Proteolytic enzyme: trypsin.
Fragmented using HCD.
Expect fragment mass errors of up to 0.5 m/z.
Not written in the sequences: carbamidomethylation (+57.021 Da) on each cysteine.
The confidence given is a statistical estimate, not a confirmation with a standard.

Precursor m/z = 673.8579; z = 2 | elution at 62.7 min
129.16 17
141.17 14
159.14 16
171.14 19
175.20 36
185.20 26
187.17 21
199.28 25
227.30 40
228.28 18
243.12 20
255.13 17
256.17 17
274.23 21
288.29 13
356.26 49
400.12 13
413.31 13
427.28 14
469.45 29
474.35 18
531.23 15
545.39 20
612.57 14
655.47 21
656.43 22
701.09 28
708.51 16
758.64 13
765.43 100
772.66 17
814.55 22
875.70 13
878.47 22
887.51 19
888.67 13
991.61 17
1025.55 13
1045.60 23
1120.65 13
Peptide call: ILELIGGNM(ox)SGAR (prob. 99%)
Calculated monoisotopic mass: 1345.7024 Da; Cleavages seen: 6 of 12; Precursor neutral mass: 1345.701 Da; Residues the ladder does not order: G7-A12
Peak labels: y8+ at 765.43; b3+ at 356.26; b2+ at 227.30; y1+ at 175.20; b4+ at 469.45; a2+ at 199.28; y9+ at 878.47; y10+ at 991.61; y7+ at 708.51; y11+ at 1120.65